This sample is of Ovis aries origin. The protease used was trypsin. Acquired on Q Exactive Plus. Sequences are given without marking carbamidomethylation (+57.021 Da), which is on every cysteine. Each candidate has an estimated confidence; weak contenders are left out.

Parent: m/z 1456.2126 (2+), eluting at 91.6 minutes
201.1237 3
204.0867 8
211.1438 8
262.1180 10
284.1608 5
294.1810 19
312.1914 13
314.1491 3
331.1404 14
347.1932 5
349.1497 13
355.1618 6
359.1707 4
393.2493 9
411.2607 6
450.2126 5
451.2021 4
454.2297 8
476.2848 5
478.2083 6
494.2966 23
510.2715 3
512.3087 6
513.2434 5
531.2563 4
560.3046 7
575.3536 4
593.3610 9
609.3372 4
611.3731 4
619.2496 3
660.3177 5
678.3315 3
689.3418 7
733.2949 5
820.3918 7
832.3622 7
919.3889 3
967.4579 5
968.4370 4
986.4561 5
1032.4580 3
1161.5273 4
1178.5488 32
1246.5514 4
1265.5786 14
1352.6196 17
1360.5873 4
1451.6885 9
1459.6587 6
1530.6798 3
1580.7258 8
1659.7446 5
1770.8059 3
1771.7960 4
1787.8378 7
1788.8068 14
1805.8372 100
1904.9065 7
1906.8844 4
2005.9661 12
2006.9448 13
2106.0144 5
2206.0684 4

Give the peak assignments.
1805.8372 y16; 1178.5488 y10; 294.1810 int. PIT-H2O; 1352.6196 y12; 1788.8068 y16-NH3; 1265.5786 y11; 331.1404 b3-H2O; 312.1914 int. PIT; 349.1497 b3; 2005.9661 y18; 262.1180 b2; 1451.6885 y13; 1580.7258 y14; 211.1438 int. PI; 454.2297 int. VPQE; 1787.8378 y16-H2O; 560.3046 y5; 689.3418 y6; 1904.9065 y17; 820.3918 y7; 411.2607 int. PITV; 512.3087 int. PITVT; 478.2083 b4-H2O; 355.1618 int. PQE; 733.2949 int. PNFMEN; 967.4579 y8; 347.1932 y3; 1161.5273 y10-NH3; 359.1707 int. PNF; 611.3731 int. PITVTV; 2206.0684 y20; 201.1237 int. TV

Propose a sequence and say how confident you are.
FNSFPITVTVPQEVSSPNFMENVAEK
Match confidence: near certain, 99%
Other possibilities: -

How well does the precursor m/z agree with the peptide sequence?
The m/z calculates to 1456.2128, so the error is -0.1 ppm.

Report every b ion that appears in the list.
b2 and b3.

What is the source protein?
Uncharacterized protein (LOC101113728, A0AC11ESM5), residues 533 to 558; number of other genes with the same peptide: 1.

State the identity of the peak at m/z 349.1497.
Ion b3 is the peak at m/z 349.1497: the first 3 residues (FNS), charge 1+.